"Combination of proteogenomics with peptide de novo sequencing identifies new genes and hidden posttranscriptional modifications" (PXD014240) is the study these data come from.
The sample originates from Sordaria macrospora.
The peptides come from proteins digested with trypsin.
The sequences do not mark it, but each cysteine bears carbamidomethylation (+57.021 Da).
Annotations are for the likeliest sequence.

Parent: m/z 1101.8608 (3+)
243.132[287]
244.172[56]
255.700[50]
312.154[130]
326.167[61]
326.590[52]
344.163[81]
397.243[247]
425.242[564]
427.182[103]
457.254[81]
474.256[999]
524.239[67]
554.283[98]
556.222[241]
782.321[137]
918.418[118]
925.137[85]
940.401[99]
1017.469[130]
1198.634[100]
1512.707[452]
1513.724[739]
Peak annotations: y4 474.256; y8 918.418; y9 +V 1017.469; b3 +(-17.03)-QSI 312.154; b4 +L 425.242; b5 +E 554.283; b14-H2O 1513.724; a4 397.243; int. LE 243.132; int. PVM(+15.99) 344.163; int. EPEA 427.182; int. PEPEA 524.239; int. PEAEE 556.222
Peptide call: (-17.03)-QSILEPEPEAEEPVM(+15.99)LPLDAVVDDDVPTEK
Est. probability: 0.60
Precursor neutral mass: 3302.561 Da